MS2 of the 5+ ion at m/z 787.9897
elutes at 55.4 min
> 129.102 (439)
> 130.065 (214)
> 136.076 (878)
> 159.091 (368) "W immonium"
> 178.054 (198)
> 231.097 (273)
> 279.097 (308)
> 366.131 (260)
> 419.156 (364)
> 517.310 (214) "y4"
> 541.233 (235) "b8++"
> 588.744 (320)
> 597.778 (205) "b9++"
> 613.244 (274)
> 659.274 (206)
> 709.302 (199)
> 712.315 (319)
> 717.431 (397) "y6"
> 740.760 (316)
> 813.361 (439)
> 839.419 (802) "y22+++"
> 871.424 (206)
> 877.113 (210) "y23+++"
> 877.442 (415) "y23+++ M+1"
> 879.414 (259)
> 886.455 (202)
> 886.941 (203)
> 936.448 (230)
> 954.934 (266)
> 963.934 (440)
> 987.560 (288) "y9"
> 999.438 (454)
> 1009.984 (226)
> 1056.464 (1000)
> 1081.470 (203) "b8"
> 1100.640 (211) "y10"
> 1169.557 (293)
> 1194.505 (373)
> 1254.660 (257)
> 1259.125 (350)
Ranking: {"KFC[+57.0215]QTC[+57.0215]QQLLLPDDWGQHSEHQVLGNVSITQLR": "90%"}
Formula: C170H267N51O53S2
Mass error: -2.2 ppm
Backbone bonds with an ion: 8 of 32
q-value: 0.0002
Protein match: rRNA N(6)-adenosine-methyltransferase ZCCHC4 (ZCCHC4, Q9H5U6)
Neutral mass: 3934.912 Da

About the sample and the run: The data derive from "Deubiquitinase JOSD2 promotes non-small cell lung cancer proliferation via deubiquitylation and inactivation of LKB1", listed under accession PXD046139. Species: Homo sapiens. Sample conditions: material: cell lysate affinity pull-down. The sample was digested using trypsin. The fragmentation method was HCD, and the measurements were made on Q Exactive Plus.